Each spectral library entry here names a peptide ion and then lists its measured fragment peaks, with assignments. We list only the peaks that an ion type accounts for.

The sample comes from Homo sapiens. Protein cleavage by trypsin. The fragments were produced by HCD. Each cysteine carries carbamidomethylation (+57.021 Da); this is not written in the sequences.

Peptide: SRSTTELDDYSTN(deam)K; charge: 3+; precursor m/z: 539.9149
102.056 (190) [imm(E)] 129.103 (363) [y1-18] 130.087 (164) [y1-17] 136.076 (375) [imm(Y)] 147.113 (289) [y1]
201.123 (84) [internal LD-28] 227.116 (70) [b2-17] 229.119 (140) [internal LD] 244.132 (99) [y2-18] 251.103 (80) [internal YS]
262.141 (390) [y2] 322.653 (75) [b6-18^2+] 363.188 (190) [y3] 414.209 (43) [b4-18] 432.219 (115) [b4]
450.221 (335) [y4] 515.258 (173) [b5-18] 533.272 (135) [b5] 613.284 (183) [y5] 634.317 (127) [a6]
662.312 (999) [b6] 728.312 (158) [y6] 775.396 (80) [b7] 825.325 (38) [y7-18] 843.337 (309) [y7]
956.418 (38) [y8] 1005.450 (46) [b9]
Posterior probability: 99%

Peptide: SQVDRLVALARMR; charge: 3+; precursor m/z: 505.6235
175.118 (385) [y1] 216.097 (539) [b2] 465.286 (174) [y8^2+] 499.621 (168) [precursor-18^3+] 499.951 (294) [precursor-17^3+]
516.270 (251) [y4-17] 534.826 (203) [y9-17^2+] 543.340 (112) [y9^2+] 586.288 (123) [b5] 592.338 (389) [y10-17^2+]
605.356 (247) [b11^2+] 641.873 (999) [y11-17^2+] 650.384 (171) [y11^2+] 670.869 (102) [b12^2+] 671.378 (140) [a6]
699.378 (201) [b6] 700.390 (338) [y6-17] 717.415 (100) [y6] 799.453 (136) [y7-17] 869.482 (245) [b8]
Posterior probability: 99%

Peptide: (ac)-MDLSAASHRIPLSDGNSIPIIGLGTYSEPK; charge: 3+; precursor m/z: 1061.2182
129.103 (142) [y1-18] 147.113 (118) [y1] 174.059 (168) [b1] 183.150 (599) [internal IP-28] 201.124 (104) [internal LS]
211.145 (504) [internal IP] 226.156 (130) [y2-18] 244.166 (642) [y2] 289.086 (245) [b2] 324.230 (120) [internal IPL]
355.200 (94) [y3-18] 374.175 (148) [a3] 381.251 (108) [internal PIIG] 402.171 (261) [b3] 413.204 (96) [internal PLSD]
460.242 (97) [y4] 471.192 (259) [b4-18] 489.203 (125) [b4] 542.230 (258) [b5-18] 562.782 (83) [b10^2+]
637.855 (244) [y12^2+] 667.851 (136) [b12^2+] 768.880 (288) [b14^2+] 781.375 (236) [y7] 854.413 (314) [b16^2+]
888.924 (646) [b17-18^2+] 897.929 (564) [b17^2+] 945.466 (446) [b18-18^2+] 951.481 (433) [y9] 954.473 (273) [b18^2+]
1011.469 (142) [b9] 1064.566 (290) [y10] 1124.556 (332) [b10] 1274.703 (999) [y12]
Posterior probability: 99%